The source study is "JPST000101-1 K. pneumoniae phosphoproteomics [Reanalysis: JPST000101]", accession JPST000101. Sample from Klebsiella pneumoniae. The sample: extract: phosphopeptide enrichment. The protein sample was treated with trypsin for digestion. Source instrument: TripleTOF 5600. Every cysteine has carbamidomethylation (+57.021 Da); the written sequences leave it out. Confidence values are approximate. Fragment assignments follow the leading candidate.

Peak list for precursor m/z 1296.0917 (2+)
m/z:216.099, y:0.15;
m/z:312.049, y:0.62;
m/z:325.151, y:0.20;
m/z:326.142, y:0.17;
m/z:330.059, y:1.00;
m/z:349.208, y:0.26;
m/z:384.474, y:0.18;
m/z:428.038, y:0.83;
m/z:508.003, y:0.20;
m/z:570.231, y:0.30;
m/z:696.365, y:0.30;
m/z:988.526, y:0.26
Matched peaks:
y3 +TTK 349.208
y6 +SM[Oxidation]I 696.365
b2 +NT 216.099
y10-CH4SO 988.526
b3-H2O 326.142
Proposed sequence: NTQTGNWQAYDM[Oxidation]IAEGVSM[Oxidation]ITTK
Est. probability: 0.60
Alternative assignments: n/a
Neutral mass: 2590.169 Da